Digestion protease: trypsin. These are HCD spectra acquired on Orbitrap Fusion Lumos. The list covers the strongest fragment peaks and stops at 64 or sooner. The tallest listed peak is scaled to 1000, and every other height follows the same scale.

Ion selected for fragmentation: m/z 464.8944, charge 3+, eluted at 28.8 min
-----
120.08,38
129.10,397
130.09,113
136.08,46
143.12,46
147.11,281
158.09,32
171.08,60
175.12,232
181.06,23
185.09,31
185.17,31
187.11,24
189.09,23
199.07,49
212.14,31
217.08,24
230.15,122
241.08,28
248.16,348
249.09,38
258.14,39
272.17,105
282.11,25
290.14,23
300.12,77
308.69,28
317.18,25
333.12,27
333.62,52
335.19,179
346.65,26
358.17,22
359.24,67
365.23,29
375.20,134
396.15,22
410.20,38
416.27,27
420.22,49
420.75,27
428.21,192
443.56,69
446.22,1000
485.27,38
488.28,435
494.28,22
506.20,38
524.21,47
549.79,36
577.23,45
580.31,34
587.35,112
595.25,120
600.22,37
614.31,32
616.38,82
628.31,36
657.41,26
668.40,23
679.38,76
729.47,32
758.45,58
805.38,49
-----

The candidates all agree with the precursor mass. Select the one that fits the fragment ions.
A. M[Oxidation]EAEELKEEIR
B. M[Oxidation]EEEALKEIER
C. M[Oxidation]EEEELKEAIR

C, i.e. M[Oxidation]EEEELKEAIR. The counts of b and y ions that match are 1 for A, 2 for B and 8 for C.

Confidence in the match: very high, 99%
Ion assignments: 158.09: y1-NH3; 175.12: y1; 249.09: a2; 308.69: y5++; 359.24: y3; 365.23: y6++; 420.75: y7-H2O++; 443.56: parent-CH4SO+++; 485.27: y8-H2O++; 488.28: y4; 494.28: y8++; 549.79: y9-H2O++; 600.22: b5-CH4SO; 614.31: y10-H2O++; 616.38: y5; 729.47: y6
Probably co-isolated: EEHQAPLVIAER, charge 3, m/z 464.58; its peaks: 375.20: y3; 396.15: b3; 524.21: b4; 587.35: y5; 595.25: b5; 805.38: b7